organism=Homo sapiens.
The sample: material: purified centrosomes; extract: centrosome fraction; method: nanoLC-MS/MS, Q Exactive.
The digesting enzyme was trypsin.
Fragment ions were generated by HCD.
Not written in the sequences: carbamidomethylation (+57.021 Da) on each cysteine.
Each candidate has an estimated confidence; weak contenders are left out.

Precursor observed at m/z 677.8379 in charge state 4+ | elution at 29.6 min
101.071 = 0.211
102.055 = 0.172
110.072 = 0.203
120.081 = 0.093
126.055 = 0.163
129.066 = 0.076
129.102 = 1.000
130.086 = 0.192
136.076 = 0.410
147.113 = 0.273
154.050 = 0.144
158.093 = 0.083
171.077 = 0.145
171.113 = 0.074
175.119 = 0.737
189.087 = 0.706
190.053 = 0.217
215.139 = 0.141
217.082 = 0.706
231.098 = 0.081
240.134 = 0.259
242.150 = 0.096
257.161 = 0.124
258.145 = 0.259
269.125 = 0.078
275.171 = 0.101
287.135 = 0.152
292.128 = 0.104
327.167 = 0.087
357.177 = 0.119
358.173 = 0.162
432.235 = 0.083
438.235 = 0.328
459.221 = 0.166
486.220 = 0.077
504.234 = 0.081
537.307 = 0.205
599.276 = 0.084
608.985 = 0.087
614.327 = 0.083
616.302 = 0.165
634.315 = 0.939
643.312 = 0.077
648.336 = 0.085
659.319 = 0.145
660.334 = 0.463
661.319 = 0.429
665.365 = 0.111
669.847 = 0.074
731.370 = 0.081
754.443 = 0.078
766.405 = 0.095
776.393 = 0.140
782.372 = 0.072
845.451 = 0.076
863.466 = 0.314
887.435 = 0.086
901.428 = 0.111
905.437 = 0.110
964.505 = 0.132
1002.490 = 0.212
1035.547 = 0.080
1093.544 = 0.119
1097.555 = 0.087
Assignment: SEIGEKQDTELQEKETPTQVYQK (confidence 0.90)
Intensity explained: 46%
Bond coverage: 10 of 22
Protein match: Centrosomal protein of 170 kDa (CEP170, Q5SW79)
Precursor neutral mass: 2707.322 Da
Labelled peaks:
101.071 = 0.211 = imm(Q)
102.055 = 0.172 = imm(E)
110.072 = 0.203 = ?
120.081 = 0.093 = ?
126.055 = 0.163 = ?
129.066 = 0.076 = ?
129.102 = 1.000 = y1-H2O
130.086 = 0.192 = y1-NH3
136.076 = 0.410 = imm(Y)
147.113 = 0.273 = y1
154.050 = 0.144 = ?
158.093 = 0.083 = ?
171.077 = 0.145 = ?
171.113 = 0.074 = ?
175.119 = 0.737 = ?
189.087 = 0.706 = a2
190.053 = 0.217 = ?
215.139 = 0.141 = ?
217.082 = 0.706 = b2
231.098 = 0.081 = ?
240.134 = 0.259 = ?
242.150 = 0.096 = ?
257.161 = 0.124 = y2-H2O
258.145 = 0.259 = y2-NH3
269.125 = 0.078 = ?
275.171 = 0.101 = y2
287.135 = 0.152 = ?
292.128 = 0.104 = ?
327.167 = 0.087 = int(PTQ)
357.177 = 0.119 = ?
358.173 = 0.162 = ?
432.235 = 0.083 = y7++
438.235 = 0.328 = y3
459.221 = 0.166 = ?
486.220 = 0.077 = b9-NH3++
504.234 = 0.081 = ?
537.307 = 0.205 = y4
599.276 = 0.084 = ?
608.985 = 0.087 = ?
614.327 = 0.083 = ?
616.302 = 0.165 = ?
634.315 = 0.939 = ?
643.312 = 0.077 = ?
648.336 = 0.085 = y5-NH3
659.319 = 0.145 = ?
660.334 = 0.463 = ?
661.319 = 0.429 = ?
665.365 = 0.111 = y5
669.847 = 0.074 = ?
731.370 = 0.081 = y12-NH3++
754.443 = 0.078 = ?
766.405 = 0.095 = y6
776.393 = 0.140 = ?
782.372 = 0.072 = ?
845.451 = 0.076 = y7-H2O
863.466 = 0.314 = y7
887.435 = 0.086 = ?
901.428 = 0.111 = ?
905.437 = 0.110 = ?
964.505 = 0.132 = y8
1002.490 = 0.212 = ?
1035.547 = 0.080 = ?
1093.544 = 0.119 = y9
1097.555 = 0.087 = ?